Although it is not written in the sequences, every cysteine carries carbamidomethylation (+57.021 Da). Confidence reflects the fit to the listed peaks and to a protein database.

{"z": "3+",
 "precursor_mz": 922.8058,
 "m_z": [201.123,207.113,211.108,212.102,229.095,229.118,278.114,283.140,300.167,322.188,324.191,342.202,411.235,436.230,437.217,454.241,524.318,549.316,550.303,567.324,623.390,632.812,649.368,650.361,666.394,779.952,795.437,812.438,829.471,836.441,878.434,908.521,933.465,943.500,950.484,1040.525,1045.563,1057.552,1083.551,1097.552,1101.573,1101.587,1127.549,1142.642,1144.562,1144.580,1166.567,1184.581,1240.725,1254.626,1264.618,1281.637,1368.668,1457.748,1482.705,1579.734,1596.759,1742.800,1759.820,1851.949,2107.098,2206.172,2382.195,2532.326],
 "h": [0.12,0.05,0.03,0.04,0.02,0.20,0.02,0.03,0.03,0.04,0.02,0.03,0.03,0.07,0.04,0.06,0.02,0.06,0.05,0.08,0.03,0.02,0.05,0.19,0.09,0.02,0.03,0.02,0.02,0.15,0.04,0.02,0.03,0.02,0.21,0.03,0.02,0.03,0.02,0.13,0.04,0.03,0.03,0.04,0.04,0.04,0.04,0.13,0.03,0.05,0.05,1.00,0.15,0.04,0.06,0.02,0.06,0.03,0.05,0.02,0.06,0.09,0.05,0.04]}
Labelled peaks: y2 = 322.188, y3 = 436.230, y4 = 549.316, y5 = 650.361, y6 = 836.441, y7 = 950.484, y8 = 1097.552, y9 = 1184.581, y10 = 1281.637, y11 = 1368.668, y12 = 1482.705, y13 = 1596.759, y14 = 1759.820, b2 = 229.118, b3 = 342.202, b7 = 795.437, b8 = 908.521, y7-NH3 = 933.465, y9-H2O = 1166.567, y10-NH3 = 1264.618, y10-NH3 2+ = 632.812, y13-NH3 = 1579.734, y14-NH3 = 1742.800, b2-H2O = 211.108, b3-H2O = 324.191, a2 = 201.123, int. PN = 212.102, int. NN = 229.095, int. YN = 278.114, int. PNA = 283.140, int. PNAK[Carbamyl] = 454.241, int. PNAK[Carbamyl]L = 567.324, int. PNAK[Carbamyl]LV = 666.394
Potential peptides:
  EVIPNAK[Carbamyl]LVYNNSPSFNWTLNFR | fairly confident
PTMs: carbamylation on K7
Monoisotopic mass: 2765.3925 Da
Error: +1.1 ppm
Matched intensity: 75%
Protein match: Isocitrate lyase (PA2634, Q9I0K4)
Order not fixed by the main ion series: E1-V2, P4-K7, F22-R23

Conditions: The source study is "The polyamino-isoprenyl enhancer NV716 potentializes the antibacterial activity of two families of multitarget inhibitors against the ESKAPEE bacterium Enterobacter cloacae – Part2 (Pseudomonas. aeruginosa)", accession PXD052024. The biological source of the sample is Pseudomonas aeruginosa BWHPSA046. Sample conditions: strain: PAO1; material: total cell lysate; extract: streptavidin enrichment of desthiobiotin-clicked proteins. Proteins were subjected to digestion with trypsin. Instrument = Q Exactive Plus. Fragments with a clear isotope pattern were recalculated as singly charged ions.